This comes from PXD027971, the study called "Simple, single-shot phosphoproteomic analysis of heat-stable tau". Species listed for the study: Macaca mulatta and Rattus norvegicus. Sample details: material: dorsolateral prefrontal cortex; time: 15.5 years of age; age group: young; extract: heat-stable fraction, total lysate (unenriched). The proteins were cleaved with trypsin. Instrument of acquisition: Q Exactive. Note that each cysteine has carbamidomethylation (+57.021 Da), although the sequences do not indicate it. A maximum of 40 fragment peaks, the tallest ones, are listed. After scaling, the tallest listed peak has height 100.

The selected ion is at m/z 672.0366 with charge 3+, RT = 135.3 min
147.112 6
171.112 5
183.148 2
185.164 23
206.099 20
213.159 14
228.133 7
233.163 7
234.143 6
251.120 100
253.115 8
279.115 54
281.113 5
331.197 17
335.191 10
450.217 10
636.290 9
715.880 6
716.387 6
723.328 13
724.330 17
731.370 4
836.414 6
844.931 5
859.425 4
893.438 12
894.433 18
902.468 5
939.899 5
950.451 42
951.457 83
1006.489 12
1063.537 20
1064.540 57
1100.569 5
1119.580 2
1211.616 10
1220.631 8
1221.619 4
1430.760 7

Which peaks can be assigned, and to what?
y1 = 147.112 | y2 = 234.143 | y3 = 331.197 | y6 = 731.370 | y7 = 859.425 | y8 = 1006.489 | y9 = 1119.580 | y10 = 1220.631 | y12 = 1430.760 | y12^2 = 715.880 | y15^2 = 844.931 | b2 = 213.159 | y15-NH3^2 = 836.414 | a2 = 185.164 | y12^2+i = 716.387

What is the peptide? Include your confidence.
LVINGSPITIFQERDPSK
P(correct): 99%

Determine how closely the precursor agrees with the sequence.
Theoretical m/z = 672.0371, thus error = -0.8 ppm.

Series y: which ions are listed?
y1, y2, y3, y6, y7, y8, y9, y10, y12 and y15.